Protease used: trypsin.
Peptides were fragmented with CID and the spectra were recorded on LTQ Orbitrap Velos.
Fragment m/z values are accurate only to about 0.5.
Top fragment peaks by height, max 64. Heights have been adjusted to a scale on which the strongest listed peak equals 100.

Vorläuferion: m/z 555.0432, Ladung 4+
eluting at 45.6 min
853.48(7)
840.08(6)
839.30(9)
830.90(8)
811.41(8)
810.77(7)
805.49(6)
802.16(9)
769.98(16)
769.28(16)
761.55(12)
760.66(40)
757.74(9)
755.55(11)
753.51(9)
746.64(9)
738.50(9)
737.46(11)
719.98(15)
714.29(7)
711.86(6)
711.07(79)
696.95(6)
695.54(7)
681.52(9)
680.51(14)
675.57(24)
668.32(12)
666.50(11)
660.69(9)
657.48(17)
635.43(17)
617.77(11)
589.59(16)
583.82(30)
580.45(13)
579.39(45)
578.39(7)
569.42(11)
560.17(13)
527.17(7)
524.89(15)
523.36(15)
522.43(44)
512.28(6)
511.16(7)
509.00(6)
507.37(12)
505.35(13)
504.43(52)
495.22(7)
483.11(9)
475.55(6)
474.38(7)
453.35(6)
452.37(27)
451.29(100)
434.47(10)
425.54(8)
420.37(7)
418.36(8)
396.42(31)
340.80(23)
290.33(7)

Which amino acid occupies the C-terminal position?
Lysine (K).

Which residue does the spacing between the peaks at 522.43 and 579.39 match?
The residue matching the gap of 56.96 is glycine (G), residue mass 57.02.

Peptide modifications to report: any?
Yes, the peptide has an iTRAQ 8-plex tag on the N-terminus, oxidation on M1 and an iTRAQ 8-plex tag on K16.

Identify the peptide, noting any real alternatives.
[+304.2054]-M[+15.9949]SESLDTADPAVTGAK[+304.2054] - very strong

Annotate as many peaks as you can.
- 290.33: y3^2
- 340.80: y4^2
- 451.29: y1
- 474.38: y7^2
- 504.43: y2-H2O
- 522.43: y2
- 523.36: y2 iso1
- 569.42: b8-H2O^2
- 578.39: b8^2
- 579.39: y3
- 580.45: y3 iso1
- 668.32: b3
- 675.57: y11^2 or b10-H2O^2
- 680.51: y4
- 711.07: b11-H2O^2
- 719.98: b11^2
- 760.66: b12-H2O^2

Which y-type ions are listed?
y1, y2, y3, y4 and y7.

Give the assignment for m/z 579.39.
m/z 579.39, ion y3, the last 3 residues (GAK), charge 1+.

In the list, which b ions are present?
b3, b8 and b11.

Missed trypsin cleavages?
None were missed.